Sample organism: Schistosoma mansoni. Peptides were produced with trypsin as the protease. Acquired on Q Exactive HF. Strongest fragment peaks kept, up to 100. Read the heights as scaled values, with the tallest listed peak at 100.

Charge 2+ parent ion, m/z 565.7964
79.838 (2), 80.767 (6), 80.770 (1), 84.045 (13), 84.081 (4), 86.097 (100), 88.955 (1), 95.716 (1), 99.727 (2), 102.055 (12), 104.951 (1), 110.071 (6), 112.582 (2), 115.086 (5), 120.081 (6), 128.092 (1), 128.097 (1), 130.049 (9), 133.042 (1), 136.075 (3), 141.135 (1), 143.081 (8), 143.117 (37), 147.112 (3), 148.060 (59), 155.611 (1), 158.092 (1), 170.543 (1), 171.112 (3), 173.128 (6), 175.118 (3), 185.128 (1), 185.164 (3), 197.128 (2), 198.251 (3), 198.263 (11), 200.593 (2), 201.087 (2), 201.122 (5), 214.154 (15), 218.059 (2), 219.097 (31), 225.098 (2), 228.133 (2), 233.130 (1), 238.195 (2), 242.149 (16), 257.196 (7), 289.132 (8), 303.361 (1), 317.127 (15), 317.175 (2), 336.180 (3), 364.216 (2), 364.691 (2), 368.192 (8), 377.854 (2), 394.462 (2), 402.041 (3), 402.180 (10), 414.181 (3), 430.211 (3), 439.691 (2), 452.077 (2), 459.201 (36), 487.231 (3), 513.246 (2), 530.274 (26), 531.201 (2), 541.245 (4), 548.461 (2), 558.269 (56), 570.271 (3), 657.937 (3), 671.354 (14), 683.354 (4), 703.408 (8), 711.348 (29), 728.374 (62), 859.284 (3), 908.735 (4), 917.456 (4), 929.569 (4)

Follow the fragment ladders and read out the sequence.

Neutral mass 1129.578 Da (precursor m/z 565.7964, 2+).

The b ladder begins at 1.007 (a proton) and is read from the N-terminus:
b1 171.112: +170.105 = L/I with the terminal +57.02
b2 242.149: +71.037 = A
b3 402.180: +160.031 = C(+57.02)
b4 459.201: +57.021 = G
b5 558.269: +99.068 = V
b6 671.354: +113.085 = L/I
b7 728.374: +57.020 = G
From the final b ion to the full peptide (MH+, water subtracted): 384.20 = a gap of unknown composition

The steps fix (+57.02)-LAC(+57.02)GVLG<gap 384.20>, where a mass stands for residues that they leave open. Leu and Ile weigh the same, so both are written L.

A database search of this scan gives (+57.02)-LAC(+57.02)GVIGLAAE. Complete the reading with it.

- LAAE: calculated 384.201, observed 384.20
The whole peptide comes to 1129.580 Da, against 1129.578 measured.

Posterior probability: 90%
Fragment ions: 86.097: immonium L/I | 728.374: b7 | 148.060: y1 | 558.269: b5 | 143.117: a1 | 459.201: b4 | 219.097: y2 | 530.274: a5 | 242.149: b2 | 214.154: a2 | 317.127: C(+57.02)GV internal | 671.354: b6 | 84.045: immonium E-H2O | 102.055: immonium E | 402.180: b3 | 130.049: y1-H2O | 143.081: AA internal | 115.086: AA-CO internal | 430.211: C(+57.02)GVI internal | 171.112: b1 | 201.087: y2-H2O | 218.059: C(+57.02)G internal | 133.042: immonium C(cam) | 185.128: LA internal